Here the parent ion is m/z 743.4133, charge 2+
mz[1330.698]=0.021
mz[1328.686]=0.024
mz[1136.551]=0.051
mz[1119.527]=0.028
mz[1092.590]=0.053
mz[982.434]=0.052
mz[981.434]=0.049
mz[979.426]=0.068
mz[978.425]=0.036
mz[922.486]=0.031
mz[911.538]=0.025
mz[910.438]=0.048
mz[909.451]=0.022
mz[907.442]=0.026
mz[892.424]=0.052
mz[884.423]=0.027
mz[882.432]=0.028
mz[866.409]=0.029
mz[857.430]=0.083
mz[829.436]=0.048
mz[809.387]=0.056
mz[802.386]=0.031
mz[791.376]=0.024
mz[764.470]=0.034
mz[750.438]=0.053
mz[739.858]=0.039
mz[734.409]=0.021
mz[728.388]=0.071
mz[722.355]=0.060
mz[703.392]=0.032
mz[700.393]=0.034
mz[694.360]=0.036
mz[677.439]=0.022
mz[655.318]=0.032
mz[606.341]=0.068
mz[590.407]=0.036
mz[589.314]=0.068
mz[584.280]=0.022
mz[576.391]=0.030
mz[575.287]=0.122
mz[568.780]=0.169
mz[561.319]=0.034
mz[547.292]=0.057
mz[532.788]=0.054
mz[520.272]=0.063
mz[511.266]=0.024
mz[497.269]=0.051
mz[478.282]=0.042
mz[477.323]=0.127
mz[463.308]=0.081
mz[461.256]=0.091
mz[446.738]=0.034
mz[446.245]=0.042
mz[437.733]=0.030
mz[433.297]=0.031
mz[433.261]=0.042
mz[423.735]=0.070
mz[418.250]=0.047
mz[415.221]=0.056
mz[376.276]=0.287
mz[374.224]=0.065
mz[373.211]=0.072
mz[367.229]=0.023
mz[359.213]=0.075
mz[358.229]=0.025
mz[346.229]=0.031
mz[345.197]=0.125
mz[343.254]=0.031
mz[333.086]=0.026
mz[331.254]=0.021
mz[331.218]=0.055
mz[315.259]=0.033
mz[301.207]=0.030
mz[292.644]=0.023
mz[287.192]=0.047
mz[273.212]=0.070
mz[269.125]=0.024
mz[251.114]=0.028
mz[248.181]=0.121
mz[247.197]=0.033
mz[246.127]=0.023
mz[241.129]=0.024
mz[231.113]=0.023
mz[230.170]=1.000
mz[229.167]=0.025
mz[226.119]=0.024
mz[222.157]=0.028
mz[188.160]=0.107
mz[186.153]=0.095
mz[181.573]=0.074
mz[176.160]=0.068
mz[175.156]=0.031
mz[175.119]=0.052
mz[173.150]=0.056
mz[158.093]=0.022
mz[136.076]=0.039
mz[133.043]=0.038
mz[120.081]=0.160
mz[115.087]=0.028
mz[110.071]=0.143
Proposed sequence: [TMT6plex]-DTEFSTISK[TMT6plex]
Probability correct: 0.99
Modifications: a TMT 6/10/11-plex tag on the N-terminus and a TMT 6/10/11-plex tag on K9
Chemical formula: C60[13C]8H110N12[15N]2O22
Matched intensity: 39%
Protein match: Gamma-aminobutyric acid receptor subunit alpha-3 (Gabra3, P26049)
Location: 409-417
Species: Mus musculus
Peak identities:
| m/z | ion |
|---|---|
| 376.276 | y1 +K[TMT6plex] |
| 463.308 | y2 +S |
| 576.391 | y3 +I |
| 677.439 | y4 +T |
| 764.470 | y5 +S |
| 911.538 | y6 +F |
| 345.197 | b1 +[TMT6plex]-D |
| 446.245 | b2 +T |
| 575.287 | b3 +E |
| 722.355 | b4 +F |
| 809.387 | b5 +S |
| 910.438 | b6 +T |
| 374.224 | y5-NH3++ |
| 791.376 | b5-H2O |
| 892.424 | b6-H2O |
| 418.250 | a2 |
| 547.292 | a3 |
| 694.360 | a4 |
| 734.409 | precursor-H2O++ |
| 120.081 | imm F |
| 230.170 | intact tag |

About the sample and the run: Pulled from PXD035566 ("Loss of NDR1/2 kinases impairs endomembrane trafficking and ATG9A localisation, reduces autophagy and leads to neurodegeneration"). The material is from Mus musculus. Experimental condition: strain: C57BL/6J background; material: hippocampus; time: postnatal day 20; extract: total proteome (phospho-enrichment flow-through), high-pH reversed-phase fraction; tmt mix: 5 control and 5 Ndr1/2 double knockout hippocampi; fraction: high-pH fraction 4. Digestion protease: trypsin. Tandem mass spectra were obtained on Orbitrap Eclipse by means of HCD fragmentation.